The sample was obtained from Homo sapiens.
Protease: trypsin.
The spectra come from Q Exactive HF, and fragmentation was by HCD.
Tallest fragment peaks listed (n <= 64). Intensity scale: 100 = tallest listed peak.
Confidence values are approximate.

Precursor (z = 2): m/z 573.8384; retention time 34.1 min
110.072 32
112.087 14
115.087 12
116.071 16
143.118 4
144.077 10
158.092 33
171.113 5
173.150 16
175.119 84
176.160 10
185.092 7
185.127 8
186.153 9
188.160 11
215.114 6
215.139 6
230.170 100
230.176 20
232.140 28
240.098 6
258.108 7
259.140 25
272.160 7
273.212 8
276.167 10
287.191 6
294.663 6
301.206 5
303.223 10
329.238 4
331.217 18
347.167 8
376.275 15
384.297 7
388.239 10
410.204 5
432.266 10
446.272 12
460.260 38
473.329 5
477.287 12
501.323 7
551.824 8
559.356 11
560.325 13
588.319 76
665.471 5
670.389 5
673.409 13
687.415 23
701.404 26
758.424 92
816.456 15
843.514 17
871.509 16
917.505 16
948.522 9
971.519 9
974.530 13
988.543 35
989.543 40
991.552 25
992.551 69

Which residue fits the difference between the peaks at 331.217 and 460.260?
Difference 129.043, in line with glutamate (E) (residue mass 129.043).

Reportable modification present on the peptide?
Yes, the peptide has a TMT 6/10/11-plex tag on the N-terminus.

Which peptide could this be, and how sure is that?
[TMT6plex]-TEQLGLTR, 99%

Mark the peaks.
175.119 y1, 276.167 y2, 446.272 y4, 559.356 y5, 687.415 y6, 816.456 y7, 331.217 b1, 460.260 b2, 588.319 b3, 701.404 b4, 758.424 b5, 871.509 b6, 158.092 y1-NH3, 259.140 y2-NH3, 670.389 y6-NH3, 303.223 a1, 432.266 a2, 560.325 a3, 673.409 a4, 843.514 a6, 143.118 int. LG-CO, 171.113 int. LG, 215.139 int. LT, 240.098 int. EQ-H2O, 258.108 int. EQ, 272.160 int. GLT, 112.087 Imm-R-NH3, 230.170 cleaved tag

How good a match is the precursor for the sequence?
The deviation from the calculated m/z of 573.8376 is +1.3 ppm.